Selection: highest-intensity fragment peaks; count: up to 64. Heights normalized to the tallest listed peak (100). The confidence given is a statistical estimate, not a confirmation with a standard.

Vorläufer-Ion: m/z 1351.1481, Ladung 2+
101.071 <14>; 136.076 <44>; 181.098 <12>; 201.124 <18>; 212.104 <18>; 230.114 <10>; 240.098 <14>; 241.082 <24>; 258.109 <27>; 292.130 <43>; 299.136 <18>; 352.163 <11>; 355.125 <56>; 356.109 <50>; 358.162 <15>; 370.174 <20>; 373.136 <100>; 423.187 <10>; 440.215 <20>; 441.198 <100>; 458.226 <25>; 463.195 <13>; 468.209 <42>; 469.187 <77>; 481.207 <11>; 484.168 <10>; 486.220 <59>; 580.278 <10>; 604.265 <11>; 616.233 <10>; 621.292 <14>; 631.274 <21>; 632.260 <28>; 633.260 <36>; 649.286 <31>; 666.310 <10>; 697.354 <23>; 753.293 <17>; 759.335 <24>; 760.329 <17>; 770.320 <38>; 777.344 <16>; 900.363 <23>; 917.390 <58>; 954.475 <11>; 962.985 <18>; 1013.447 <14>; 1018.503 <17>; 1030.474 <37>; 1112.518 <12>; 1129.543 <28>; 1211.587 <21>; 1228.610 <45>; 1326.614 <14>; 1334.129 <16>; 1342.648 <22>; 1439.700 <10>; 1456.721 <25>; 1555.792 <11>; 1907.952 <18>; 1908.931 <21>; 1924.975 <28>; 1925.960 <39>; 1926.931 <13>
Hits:
  QEDIYQPNSAVLDVVIFHRDDNN (confidence 0.99)
Monoisotopic mass: 2700.2780 Da
Explained intensity: 71%
Backbone bonds with an ion: 13 of 22
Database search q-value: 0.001
Protein: Allergen Cr-PI (LOC103514781, A0A1S4EI64)
Residues: 992-1014
Organism: Diaphorina citri
Explained peaks:
mz,ion
101.07,a1
136.08,imm Y
212.10,internal PN
230.11,a2
240.10,b2-H2O
241.08,b2-NH3
258.11,b2
292.13,internal YQ
299.14,internal PNS
355.13,b3-H2O
356.11,b3-NH3
358.16,internal EDI
370.17,internal PNSA
373.14,b3
458.23,a4
468.21,b4-H2O
486.22,b4
616.23,y5-NH3
621.29,a5
631.27,b5-H2O
632.26,b5-NH3
633.26,y5
649.29,b5
753.29,y6-NH3
759.34,b6-H2O
770.32,y6
777.34,b6
900.36,y7-NH3
917.39,y7
954.48,y17-NH3++
962.99,y17++
1013.45,y8-NH3
1018.50,y18-NH3++
1030.47,y8
1112.52,y9-NH3
1129.54,y9
1211.59,y10-NH3
1228.61,y10
1326.61,y11-NH3
1342.65,p-NH3++
1439.70,y12-NH3
1456.72,y12
1555.79,y13

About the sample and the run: Species: Diaphorina citri. Was there a digestion step? No, the peptides were measured without protease treatment. Acquisition was done on Orbitrap Fusion Lumos.